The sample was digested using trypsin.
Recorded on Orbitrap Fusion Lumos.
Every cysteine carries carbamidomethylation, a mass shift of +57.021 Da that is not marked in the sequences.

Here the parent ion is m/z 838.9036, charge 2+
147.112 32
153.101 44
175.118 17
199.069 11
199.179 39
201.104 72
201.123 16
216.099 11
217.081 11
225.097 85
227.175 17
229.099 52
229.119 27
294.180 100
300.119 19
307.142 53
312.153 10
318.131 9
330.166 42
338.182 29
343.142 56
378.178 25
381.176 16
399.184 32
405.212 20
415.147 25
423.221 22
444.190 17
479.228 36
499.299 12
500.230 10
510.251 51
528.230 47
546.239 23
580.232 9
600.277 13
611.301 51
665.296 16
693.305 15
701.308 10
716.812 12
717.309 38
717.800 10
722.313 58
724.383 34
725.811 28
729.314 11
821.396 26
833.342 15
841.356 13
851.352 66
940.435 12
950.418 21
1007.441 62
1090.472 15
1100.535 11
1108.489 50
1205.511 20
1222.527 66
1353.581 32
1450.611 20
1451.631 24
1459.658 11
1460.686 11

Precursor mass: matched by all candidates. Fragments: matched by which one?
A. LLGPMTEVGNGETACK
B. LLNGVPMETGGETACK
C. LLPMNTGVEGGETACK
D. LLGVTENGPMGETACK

Option C.

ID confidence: very strong, 99%
Explained peaks:
ion	m/z
y1	147.112
a2	199.179
b2	227.175
y2	307.142
internal PMN	343.142
y3	378.178
internal PMNT	444.190
y4	479.228
y11-NH3^2	546.239
internal PMNTGV	600.277
y6	665.296
y14-H2O^2	716.812
y14-NH3^2	717.309
y7	722.313
y14^2	725.811
y8-H2O	833.342
y8	851.352
y9	950.418
y10	1007.441
y11-H2O	1090.472
y11	1108.489
y12-NH3	1205.511
y12	1222.527
y13	1353.581
y14	1450.611